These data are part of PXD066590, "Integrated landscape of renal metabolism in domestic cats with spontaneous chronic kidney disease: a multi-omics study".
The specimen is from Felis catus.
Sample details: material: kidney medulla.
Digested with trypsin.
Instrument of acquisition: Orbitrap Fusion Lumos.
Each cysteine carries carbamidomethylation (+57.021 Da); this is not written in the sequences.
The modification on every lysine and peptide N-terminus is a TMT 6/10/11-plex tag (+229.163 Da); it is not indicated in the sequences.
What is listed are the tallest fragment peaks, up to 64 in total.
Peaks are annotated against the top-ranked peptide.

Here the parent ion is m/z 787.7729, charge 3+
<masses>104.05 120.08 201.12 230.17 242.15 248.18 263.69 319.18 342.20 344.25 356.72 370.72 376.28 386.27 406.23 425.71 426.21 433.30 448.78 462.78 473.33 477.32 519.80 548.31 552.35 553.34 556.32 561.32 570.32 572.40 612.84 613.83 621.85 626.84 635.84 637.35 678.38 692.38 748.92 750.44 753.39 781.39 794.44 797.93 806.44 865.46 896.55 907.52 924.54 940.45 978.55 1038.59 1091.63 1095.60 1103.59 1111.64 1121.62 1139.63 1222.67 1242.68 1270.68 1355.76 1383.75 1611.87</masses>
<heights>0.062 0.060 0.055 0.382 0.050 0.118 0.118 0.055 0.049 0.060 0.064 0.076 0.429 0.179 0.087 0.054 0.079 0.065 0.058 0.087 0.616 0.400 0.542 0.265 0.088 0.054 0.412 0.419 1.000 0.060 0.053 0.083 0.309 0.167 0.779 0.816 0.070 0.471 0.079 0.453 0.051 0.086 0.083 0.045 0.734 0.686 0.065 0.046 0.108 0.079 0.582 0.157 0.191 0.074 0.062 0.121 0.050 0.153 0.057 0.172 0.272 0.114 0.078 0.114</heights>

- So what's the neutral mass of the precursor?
  It comes to 2360.297 Da, via (m/z − 1.00728) × 3.

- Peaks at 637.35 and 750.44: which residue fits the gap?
  Gap 113.09: leucine or isoleucine (L/I), residue mass 113.08.

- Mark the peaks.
  376.28 (y1 +K) | 477.32 (y2 +T) | 637.35 (y3 +C) | 319.18 (y3^2+) | 750.44 (y4 +I) | 865.46 (y5 +D) | 978.55 (y6 +L) | 1091.63 (y7 +I) | 1222.67 (y8 +M) | 386.27 (b1 +R) | 370.72 (b4^2+ +PQE) | 406.23 (b5^2+ +A) | 924.54 (b6 +L) | 462.78 (b6^2+) | 1038.59 (b7 +N) | 519.80 (b7^2+) | 1139.63 (b8 +T) | 570.32 (b8^2+) | 1270.68 (b9 +M) | 635.84 (b9^2+) | 1383.75 (b10 +I) | 692.38 (b10^2+) | 748.92 (b11^2+ +L) | 1611.87 (b12 +D) | 806.44 (b12^2+) | 794.44 (b5-17) | 907.52 (b6-17) | 1121.62 (b8-18) | 561.32 (b8-18^2+) | 626.84 (b9-18^2+) | 797.93 (b12-17^2+) | 896.55 (a6) | 1111.64 (a8) | 1242.68 (a9) | 1355.76 (a10) | 342.20 (int ILD) | 104.05 (immonium M) | 230.17 (cleaved tag)

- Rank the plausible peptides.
    RPQEALNTMILDICTK (0.99)

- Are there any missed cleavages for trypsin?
  Missed sites: 0.

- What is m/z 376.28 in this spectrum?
  m/z 376.28 is y1: the last residue (K), charge 1+.

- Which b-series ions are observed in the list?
  b1, b4, b5, b6, b7, b8, b9, b10, b11 and b12.